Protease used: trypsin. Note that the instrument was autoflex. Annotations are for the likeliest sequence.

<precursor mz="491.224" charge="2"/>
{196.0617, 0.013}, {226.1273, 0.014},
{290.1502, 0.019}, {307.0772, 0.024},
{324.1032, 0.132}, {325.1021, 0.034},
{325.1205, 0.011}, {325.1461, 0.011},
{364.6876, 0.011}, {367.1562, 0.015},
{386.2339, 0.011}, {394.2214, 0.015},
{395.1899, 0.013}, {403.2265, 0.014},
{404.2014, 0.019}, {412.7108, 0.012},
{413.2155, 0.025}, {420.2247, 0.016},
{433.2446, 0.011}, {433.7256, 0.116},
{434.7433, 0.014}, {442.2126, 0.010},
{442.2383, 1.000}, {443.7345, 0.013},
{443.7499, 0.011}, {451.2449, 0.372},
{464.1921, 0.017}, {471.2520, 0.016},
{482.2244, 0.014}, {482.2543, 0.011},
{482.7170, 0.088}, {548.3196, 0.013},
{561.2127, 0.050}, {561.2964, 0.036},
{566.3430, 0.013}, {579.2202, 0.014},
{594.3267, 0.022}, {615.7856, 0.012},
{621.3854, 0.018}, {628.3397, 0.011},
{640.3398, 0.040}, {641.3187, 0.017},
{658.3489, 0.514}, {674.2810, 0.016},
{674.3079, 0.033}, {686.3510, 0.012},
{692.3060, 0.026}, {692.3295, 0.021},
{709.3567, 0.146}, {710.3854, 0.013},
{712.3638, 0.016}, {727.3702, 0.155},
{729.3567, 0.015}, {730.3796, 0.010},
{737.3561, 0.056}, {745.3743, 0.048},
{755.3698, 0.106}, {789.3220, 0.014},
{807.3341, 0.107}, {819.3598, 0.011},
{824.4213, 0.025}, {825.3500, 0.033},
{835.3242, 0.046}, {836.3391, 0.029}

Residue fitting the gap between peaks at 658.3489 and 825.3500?
Observed 167.0011, residue mass 166.9984, matched to serine (S) with phosphorylation.

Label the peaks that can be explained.
parent-H3PO4²⁺ 442.2383; y6 658.3489; y7-H3PO4 727.3702; b7-H3PO4 709.3567; b2 324.1032; b7 807.3341; parent-NH3²⁺ 482.7170; b5-H2O 561.2127; y6-H2O 640.3398; y5 561.2964; b6-H2O 674.3079; y7 825.3500; b6 692.3060; b2-NH3 307.0772; b6-H3PO4 594.3267; y2 290.1502; y6-NH3 641.3187; b4-H3PO4 394.2214; b5 579.2202; b7-H2O 789.3220; parent-H2O²⁺ 482.2244; b2-H3PO4 226.1273; y3 403.2265

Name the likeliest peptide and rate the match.
RS(ph)PASIDR [99%]

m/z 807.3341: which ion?
The m/z 807.3341 peak is b7, meaning the first 7 residues (RSPASID), charge 1+.

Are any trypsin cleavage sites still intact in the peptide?
The number of missed sites is 1: after R1.

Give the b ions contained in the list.
b2, b5, b6 and b7.

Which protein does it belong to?
Signal-induced proliferation-associated 1-like protein 1 (SIPA1L1, O43166), residues 1180 to 1187.